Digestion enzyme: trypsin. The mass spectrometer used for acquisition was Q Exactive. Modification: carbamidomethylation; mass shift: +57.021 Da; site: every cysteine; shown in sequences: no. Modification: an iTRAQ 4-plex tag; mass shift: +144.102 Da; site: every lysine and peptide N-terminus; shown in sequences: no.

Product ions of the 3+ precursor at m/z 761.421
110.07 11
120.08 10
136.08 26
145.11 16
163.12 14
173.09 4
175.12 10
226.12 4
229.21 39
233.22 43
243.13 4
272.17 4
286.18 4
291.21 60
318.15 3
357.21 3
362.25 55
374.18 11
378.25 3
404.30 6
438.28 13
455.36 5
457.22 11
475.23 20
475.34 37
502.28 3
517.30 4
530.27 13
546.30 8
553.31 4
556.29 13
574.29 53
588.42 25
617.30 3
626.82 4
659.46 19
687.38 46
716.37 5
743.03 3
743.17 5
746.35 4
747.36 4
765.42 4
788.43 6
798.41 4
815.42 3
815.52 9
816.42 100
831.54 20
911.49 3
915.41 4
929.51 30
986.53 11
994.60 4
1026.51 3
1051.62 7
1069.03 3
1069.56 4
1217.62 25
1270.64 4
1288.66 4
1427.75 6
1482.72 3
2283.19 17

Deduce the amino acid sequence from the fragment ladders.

The neutral mass is 2281.241 Da for the 3+ precursor at m/z 761.421.

Start at 19.018 (water plus a proton) and follow the y series from the C-terminus:
y1 291.21: +272.19 = K(+144.10)
y2 362.25: +71.04 = A
y3 475.34: +113.09 = L/I
y4 588.42: +113.08 = L/I
y5 659.46: +71.04 = A
y7 831.54: +172.08 = a mass that would fit A + T
y8 994.60: +163.06 = Y
y9 1051.62: +57.02 = G
Beyond the last y ion, up to the whole peptide (MH+): 1230.63 = a gap, not read here

The b series goes from the N-terminus, and its starting value is a proton (1.007):
b2 374.18: +373.17 = a mass that would fit D + N, after taking off the terminal +144.10
b3 475.23: +101.05 = T
b4 574.29: +99.06 = V
b5 687.38: +113.09 = L/I
b6 816.42: +129.04 = E
b7 929.51: +113.09 = L/I
b8 986.53: +57.02 = G
b 1288.66: +302.13 = a gap, not read here

The complement of y 1051.62 lies 245.11 from b 986.53: a gap, not read here

So far the sequence reads [373.17 Da]TVLELG[245.11 Da]GY[172.08 Da]ALLAK, with masses in place of the unread parts. L stands for leucine or isoleucine, which have the same mass.

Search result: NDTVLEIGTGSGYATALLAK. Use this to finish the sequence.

373.17 = [+144.1021]-ND (calculated 373.172)
245.11 = TGS (calculated 245.101)
172.08 = AT (calculated 172.085)
Calculated mass 2281.241 Da; observed 2281.241 Da.

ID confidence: 99%
Identified fragments: b6 (816.42), y1 (291.21), y2 (362.25), b4 (574.29), b5 (687.38), y3 (475.34), b7 (929.51), imm(Y) (136.08), y4 (588.42), b3 (475.23), y7 (831.54), y5 (659.46), whole tag (145.11), b4-H2O (556.29), b3-H2O (457.22), b2 (374.18), b8 (986.53), a4 (546.30), y9 (1051.62), a6 (788.43), b6-H2O (798.41), b12-H2O (1270.64), y8 (994.60), b12 (1288.66), internal LE (243.13), internal TAL (286.18), b9-H2O (1069.56), internal AT (173.09), b7-H2O (911.49), internal ATAL (357.21)